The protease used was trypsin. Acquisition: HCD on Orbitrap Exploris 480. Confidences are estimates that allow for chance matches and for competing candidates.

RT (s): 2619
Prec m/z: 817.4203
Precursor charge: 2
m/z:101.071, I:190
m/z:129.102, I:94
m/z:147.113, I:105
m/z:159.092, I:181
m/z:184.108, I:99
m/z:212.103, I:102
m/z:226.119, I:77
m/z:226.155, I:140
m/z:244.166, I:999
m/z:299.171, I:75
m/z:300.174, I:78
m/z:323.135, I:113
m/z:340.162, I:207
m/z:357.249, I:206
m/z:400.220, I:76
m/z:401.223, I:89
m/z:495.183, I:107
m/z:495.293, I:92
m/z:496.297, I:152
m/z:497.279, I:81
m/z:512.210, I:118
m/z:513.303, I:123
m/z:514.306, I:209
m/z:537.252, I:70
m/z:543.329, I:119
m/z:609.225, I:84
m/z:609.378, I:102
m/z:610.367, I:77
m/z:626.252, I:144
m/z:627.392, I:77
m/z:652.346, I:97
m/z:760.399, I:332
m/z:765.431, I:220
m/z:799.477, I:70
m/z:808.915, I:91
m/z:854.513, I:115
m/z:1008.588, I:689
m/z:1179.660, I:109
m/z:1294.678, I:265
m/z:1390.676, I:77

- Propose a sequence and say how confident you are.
  NPQN[Deamidated]GNPGPTLWLPK, probability 99%

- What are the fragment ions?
  101.07 Q immonium, 129.10 y1-H2O, 147.11 y1, 159.09 W immonium, 184.11 a2, 212.10 b2, 226.12 int. PQ, 226.16 y2-H2O, 244.17 y2, 323.14 b3-NH3, 340.16 b3, 357.25 y3, 495.18 b5-NH3, 512.21 b5, 514.31 int. TLWL, 543.33 y4, 609.23 b6-NH3, 626.25 b6, 652.35 int. PGPTLW, 760.40 y14++, 808.92 p-NH3++, 854.51 y7, 1008.59 y9, 1179.66 y11, 1294.68 y12, 1390.68 b13

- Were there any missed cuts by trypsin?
  Count: 0.

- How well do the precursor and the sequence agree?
  Since the calculated m/z is 817.4203, the error works out to 0.0 ppm.

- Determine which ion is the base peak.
  What appears at m/z 244.166 is y2, namely the last 2 residues (PK), charge 1+.

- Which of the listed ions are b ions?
  b2, b3, b5, b6 and b13.